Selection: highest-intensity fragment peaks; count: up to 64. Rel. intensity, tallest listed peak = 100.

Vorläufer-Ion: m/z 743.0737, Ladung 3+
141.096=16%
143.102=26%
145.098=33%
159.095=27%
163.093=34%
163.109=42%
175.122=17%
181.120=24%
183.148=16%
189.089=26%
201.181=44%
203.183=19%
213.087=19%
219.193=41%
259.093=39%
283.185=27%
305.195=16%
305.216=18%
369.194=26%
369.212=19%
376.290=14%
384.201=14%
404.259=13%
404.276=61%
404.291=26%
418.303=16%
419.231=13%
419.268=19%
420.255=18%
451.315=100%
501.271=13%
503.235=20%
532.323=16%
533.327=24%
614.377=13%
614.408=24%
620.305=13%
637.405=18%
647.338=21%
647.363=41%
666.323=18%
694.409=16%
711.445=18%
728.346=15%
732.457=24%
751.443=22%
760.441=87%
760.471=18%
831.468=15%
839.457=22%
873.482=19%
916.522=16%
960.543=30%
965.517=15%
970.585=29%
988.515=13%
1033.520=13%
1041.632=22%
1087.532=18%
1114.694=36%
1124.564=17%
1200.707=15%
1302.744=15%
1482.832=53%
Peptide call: [+304.2054]-DLNLPLAVTDSM[+15.9949]WK[+304.2054]
Match confidence: 0.99
PTMs: an iTRAQ 8-plex tag on the N-terminus, oxidation on M12 and an iTRAQ 8-plex tag on K14
Calculated mass: 2226.2180 Da
Precursor error: -8.4 ppm
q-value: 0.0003
Residues whose order the peaks leave open: D1-L2, P5-L6, T9-M12
Peak annotations: 451.315 -> y1, 760.441 -> b4, 647.363 -> b3, 970.585 -> b6, 533.327 -> b2, 732.457 -> a4, 839.457 -> y12-NH3 2+, 1041.632 -> b7, 1087.532 -> y6, 637.405 -> y2, 384.201 -> y3-NH3 2+

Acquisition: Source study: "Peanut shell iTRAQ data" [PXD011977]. The biological material was derived from Arachis hypogaea. Experimental condition: run type: fraction series; material: shell; extract: high-pH reversed-phase peptide fraction; itraq channels: mixed treatment conditions. The proteins had been digested by trypsin. Acquisition was done on TripleTOF 5600.